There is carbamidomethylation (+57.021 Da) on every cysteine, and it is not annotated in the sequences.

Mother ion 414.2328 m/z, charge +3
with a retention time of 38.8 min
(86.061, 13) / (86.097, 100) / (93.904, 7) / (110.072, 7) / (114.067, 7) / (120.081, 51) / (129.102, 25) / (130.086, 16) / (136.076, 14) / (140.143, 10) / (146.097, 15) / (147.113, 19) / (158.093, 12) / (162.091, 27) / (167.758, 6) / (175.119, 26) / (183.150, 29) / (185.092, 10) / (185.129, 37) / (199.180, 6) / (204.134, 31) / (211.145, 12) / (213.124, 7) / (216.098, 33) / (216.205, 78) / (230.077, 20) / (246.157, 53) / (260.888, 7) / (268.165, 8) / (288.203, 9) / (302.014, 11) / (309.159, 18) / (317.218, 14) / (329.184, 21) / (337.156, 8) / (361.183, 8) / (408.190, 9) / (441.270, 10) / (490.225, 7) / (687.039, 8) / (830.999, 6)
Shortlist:
* TNIIPVIEDAR [possible]
* TNIIPVLEDAR [unlikely]
Leucine and isoleucine cannot be told apart here.
Neutral mass: 1239.677 Da
Annotated peaks, assuming the first:
(86.061, 13) <unassigned> / (86.097, 100) <immonium L/I> / (93.904, 7) <unassigned> / (110.072, 7) <unassigned> / (114.067, 7) <unassigned> / (120.081, 51) <unassigned> / (129.102, 25) <unassigned> / (130.086, 16) <unassigned> / (136.076, 14) <unassigned> / (140.143, 10) <unassigned> / (146.097, 15) <unassigned> / (147.113, 19) <unassigned> / (158.093, 12) <y1-NH3> / (162.091, 27) <unassigned> / (167.758, 6) <unassigned> / (175.119, 26) <y1> / (183.150, 29) <unassigned> / (185.092, 10) <unassigned> / (185.129, 37) <unassigned> / (199.180, 6) <unassigned> / (204.134, 31) <unassigned> / (211.145, 12) <unassigned> / (213.124, 7) <unassigned> / (216.098, 33) <b2> / (216.205, 78) <unassigned> / (230.077, 20) <unassigned> / (246.157, 53) <y2> / (260.888, 7) <unassigned> / (268.165, 8) <unassigned> / (288.203, 9) <unassigned> / (302.014, 11) <unassigned> / (309.159, 18) <unassigned> / (317.218, 14) <unassigned> / (329.184, 21) <b3> / (337.156, 8) <unassigned> / (361.183, 8) <y3> / (408.190, 9) <unassigned> / (441.270, 10) <unassigned> / (490.225, 7) <y4> / (687.039, 8) <unassigned> / (830.999, 6) <unassigned>

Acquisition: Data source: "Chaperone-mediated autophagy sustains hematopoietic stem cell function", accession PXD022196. The sample was taken from Mus musculus. Protein cleavage by trypsin.